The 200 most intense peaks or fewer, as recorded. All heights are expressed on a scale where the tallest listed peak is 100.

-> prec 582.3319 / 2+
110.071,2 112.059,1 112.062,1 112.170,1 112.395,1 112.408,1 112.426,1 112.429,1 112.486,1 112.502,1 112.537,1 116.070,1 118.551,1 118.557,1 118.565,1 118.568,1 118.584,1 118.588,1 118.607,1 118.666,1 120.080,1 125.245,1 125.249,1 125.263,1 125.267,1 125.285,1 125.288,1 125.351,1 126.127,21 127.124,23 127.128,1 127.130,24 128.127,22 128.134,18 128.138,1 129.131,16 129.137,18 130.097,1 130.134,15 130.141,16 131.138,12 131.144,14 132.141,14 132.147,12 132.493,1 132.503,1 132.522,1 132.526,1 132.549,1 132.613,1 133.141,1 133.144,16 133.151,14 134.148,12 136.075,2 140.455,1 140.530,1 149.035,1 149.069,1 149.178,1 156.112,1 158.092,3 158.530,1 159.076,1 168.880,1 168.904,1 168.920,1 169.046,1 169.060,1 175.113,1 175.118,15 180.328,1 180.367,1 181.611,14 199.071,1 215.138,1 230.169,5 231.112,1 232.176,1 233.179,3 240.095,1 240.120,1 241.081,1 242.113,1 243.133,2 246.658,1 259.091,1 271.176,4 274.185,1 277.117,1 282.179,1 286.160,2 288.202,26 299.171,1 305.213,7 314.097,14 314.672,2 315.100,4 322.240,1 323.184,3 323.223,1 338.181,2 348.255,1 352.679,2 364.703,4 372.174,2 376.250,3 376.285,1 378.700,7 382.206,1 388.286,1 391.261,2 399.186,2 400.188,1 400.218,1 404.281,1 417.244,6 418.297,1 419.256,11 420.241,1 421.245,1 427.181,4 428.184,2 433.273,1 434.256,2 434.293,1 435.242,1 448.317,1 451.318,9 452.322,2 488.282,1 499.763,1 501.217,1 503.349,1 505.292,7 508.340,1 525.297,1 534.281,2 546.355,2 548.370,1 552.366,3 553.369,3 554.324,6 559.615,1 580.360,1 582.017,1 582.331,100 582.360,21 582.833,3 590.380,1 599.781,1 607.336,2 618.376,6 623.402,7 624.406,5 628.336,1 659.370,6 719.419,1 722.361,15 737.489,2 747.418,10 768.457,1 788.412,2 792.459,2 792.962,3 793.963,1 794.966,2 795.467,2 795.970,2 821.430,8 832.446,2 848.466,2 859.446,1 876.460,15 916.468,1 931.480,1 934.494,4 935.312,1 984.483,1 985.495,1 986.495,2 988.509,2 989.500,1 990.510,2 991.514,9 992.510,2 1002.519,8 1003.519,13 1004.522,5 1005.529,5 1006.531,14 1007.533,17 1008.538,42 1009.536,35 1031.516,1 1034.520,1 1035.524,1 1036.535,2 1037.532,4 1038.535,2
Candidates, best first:
1) (tmtpro)-AELEELR (0.85)
2) (tmtpro)-AEIEELR (0.10)
These differ only by I and L, which have the same mass.
Mods: a TMTpro tag on the N-terminus; Calculated mass: 1162.6518 Da; Precursor mass error: -2.2 ppm; Bond coverage: 6 of 6; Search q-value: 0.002
Fragment matches (best match): 175.118 y1, 288.202 y2, 417.244 y3, 659.370 y5, 788.412 y6, 376.250 b1, 505.292 b2, 618.376 b3, 747.418 b4, 876.460 b5, 158.092 y1-NH3, 271.176 y2-NH3, 400.218 y3-NH3, 348.255 a1, 590.380 a3, 719.419 a4, 848.466 a5, 582.331 precursor²⁺, 372.174 int ELE, 501.217 int ELEE, 305.213 cleaved tag, 126.127 tag reporter, 127.124 tag reporter, 127.128 tag reporter, 127.130 tag reporter, 128.127 tag reporter, 128.134 tag reporter, 128.138 tag reporter, 129.131 tag reporter, 129.137 tag reporter, 130.134 tag reporter, 130.141 tag reporter, 131.138 tag reporter, 131.144 tag reporter, 132.141 tag reporter, 132.147 tag reporter, 133.141 tag reporter, 133.144 tag reporter, 133.151 tag reporter, 134.148 tag reporter, 582.833 precursor²⁺ 13C

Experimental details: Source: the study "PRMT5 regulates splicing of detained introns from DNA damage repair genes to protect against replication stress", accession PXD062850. The sample was taken from Homo sapiens. Conditions of this sample: material: Merkel cell carcinoma cells. Digested with trypsin. Spectra were recorded on Orbitrap Eclipse using HCD fragmentation.